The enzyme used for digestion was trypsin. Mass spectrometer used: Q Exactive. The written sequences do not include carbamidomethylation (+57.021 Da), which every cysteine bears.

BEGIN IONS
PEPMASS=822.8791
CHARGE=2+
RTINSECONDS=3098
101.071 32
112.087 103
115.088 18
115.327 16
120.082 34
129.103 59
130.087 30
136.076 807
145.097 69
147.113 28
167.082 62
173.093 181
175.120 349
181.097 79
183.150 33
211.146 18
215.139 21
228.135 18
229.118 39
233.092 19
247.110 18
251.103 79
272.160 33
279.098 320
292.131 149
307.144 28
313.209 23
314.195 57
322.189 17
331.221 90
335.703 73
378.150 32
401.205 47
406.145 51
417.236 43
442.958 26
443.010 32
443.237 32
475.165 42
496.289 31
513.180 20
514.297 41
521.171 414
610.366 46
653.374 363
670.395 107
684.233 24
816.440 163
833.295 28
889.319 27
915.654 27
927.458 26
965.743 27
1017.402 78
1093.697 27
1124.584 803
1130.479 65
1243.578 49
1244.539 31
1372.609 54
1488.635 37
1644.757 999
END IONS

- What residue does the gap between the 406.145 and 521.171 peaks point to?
  The gap equals 115.026 and corresponds to aspartate (D), which has a residue mass of 115.027.

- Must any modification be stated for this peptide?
  Yes (cyclisation to pyroglutamate on the N-terminus).

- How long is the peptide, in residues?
  12 residues in total.

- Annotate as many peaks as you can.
  parent at 1644.757, imm. Y at 136.076, y8 at 1124.584, b4 at 521.171, y5-NH3 at 653.374, y1 at 175.120, internal YD at 279.098, y6-NH3 at 816.440, internal YQ at 292.131, y5 at 670.395, imm. R-NH3 at 112.087, y2 at 331.221, internal YD-CO at 251.103, y2-NH3 at 314.195, b3 at 406.145, y6(2+) at 417.236, internal PI-CO at 183.150, y3-NH3 at 443.237, a3 at 378.150, imm. Q at 101.071, internal PIER at 496.289, b5 at 684.233, y2-H2O at 313.209, internal PI at 211.146

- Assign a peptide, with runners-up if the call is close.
  1. [-17.0265]-QMYDYQYPIERR (confidence 99%)